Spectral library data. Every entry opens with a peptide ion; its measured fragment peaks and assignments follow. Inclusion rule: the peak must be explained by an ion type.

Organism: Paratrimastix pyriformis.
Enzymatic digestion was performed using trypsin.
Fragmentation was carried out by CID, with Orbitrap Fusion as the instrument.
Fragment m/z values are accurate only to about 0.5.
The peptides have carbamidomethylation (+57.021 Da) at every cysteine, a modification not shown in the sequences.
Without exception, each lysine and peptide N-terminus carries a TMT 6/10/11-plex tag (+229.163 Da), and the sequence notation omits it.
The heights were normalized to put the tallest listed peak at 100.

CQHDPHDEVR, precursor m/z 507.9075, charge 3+
175.18	6	y1
274.23	13	y2
376.93	100	y6^2+
385.77	25	b4^2+
502.26	20	p-H2O^3+
770.30	48	b4
771.31	16	b4 iso1
Probability correct: 0.99

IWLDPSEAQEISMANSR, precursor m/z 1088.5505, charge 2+
315.33	4	a1
343.35	10	b1
529.25	14	b2
642.37	6	b3
757.43	100	b4
758.44	36	b4 iso1
1035.47	3	y9
1070.66	5	b7
1106.65	7	y10
1107.50	4	y10 iso1
1398.84	3	b10
1401.56	4	y13-H2O
1402.72	6	y13-NH3
1403.71	4	y13-NH3 iso1
1419.79	77	y13
1534.73	5	y14
1833.84	5	y16
Probability correct: 0.99

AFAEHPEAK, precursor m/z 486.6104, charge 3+
337.42	100	y4^2+
376.35	8	y1
393.39	48	b5^2+
396.94	6	y5-H2O^2+
405.95	6	y5^2+
441.97	3	b6^2+
447.43	43	y2
480.74	3	p-H2O^3+
519.31	5	b3
542.00	4	b8^2+
558.34	2	y3-H2O
576.40	20	y3
577.42	3	y3 iso1
648.44	41	b4
649.45	8	b4 iso1
673.42	48	y4
785.60	58	b5
Probability correct: 0.99